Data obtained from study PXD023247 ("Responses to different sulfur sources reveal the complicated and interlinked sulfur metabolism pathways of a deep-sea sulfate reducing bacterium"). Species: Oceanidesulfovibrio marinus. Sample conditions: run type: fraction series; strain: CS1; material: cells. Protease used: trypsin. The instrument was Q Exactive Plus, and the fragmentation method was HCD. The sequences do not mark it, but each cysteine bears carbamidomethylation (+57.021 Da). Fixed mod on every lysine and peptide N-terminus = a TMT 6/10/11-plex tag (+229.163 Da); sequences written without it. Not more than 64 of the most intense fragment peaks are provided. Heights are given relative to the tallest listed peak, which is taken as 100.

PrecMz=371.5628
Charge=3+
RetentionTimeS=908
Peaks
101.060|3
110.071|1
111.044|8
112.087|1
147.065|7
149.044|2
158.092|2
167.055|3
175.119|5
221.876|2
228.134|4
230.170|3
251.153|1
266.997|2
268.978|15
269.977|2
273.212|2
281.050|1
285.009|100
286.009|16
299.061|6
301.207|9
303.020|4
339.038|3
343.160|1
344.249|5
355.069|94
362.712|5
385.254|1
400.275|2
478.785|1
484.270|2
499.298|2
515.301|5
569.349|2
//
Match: DRLPQVR (confidence 90%)
Mods: only the fixed ones; Theoretical neutral mass: 1111.6665 Da; Precursor mass error: +0.1 ppm; Share of listed intensity explained: 5%; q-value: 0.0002; Neutral mass: 1111.667 Da
Marked peaks: y1 +R at 175.119; y4 +PQV at 499.298; b2^2+ +DR at 251.153; y1-NH3 at 158.092; b2-NH3 at 484.270; R-NH3 immonium at 112.087; intact tag at 230.170